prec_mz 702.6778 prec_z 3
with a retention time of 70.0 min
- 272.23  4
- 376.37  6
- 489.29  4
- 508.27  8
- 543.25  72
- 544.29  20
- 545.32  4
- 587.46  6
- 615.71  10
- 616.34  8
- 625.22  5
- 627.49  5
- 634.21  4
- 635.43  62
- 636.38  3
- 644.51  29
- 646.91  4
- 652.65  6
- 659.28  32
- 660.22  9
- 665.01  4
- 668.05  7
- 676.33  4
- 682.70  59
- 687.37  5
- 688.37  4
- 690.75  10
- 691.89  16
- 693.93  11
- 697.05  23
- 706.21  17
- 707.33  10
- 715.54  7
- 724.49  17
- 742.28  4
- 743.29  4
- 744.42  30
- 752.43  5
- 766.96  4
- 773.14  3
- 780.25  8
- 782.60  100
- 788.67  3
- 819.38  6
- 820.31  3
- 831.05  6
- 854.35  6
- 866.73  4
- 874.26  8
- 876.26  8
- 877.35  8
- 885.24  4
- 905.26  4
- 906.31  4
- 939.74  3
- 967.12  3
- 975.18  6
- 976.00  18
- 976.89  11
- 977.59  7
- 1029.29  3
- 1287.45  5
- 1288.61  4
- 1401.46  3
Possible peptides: {"[+229.1629]-GESGVPEEDTGLYPSSPR": "highly likely, 90%"}
Molecular formula: C87[13C]4H141N22[15N]O34
Precursor mass error: -0.0 ppm
Bonds covered: 9 of 17
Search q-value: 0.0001
Organism: Mus musculus
Precursor neutral mass: 2105.012 Da
Order not fixed by the main ion series: G1-V5, P6-E7, E8-D9, S16-R18
Ion assignments: 489.29: y9^2, 543.25: y5, 544.29: y5 13C, 615.71: b10^2, 635.43: b11-18^2, 644.51: b11^2, 659.28: b5, 660.22: b5 13C, 691.89: b12-18^2, 706.21: y6, 707.33: y6 13C, 724.49: y13^2, 782.60: b13^2, 819.38: y7, 820.31: y7 13C, 831.05: b14^2, 874.26: b15^2, 876.26: y8, 885.24: b7, 977.59: y9, 1287.45: b11, 1288.61: b11 13C

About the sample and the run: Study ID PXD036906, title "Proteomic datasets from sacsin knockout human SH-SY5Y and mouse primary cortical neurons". Species sampled: Mus musculus. Digested with trypsin. How were the ions fragmented? By CID. MS2 resolution: low (0.5 m/z tolerance).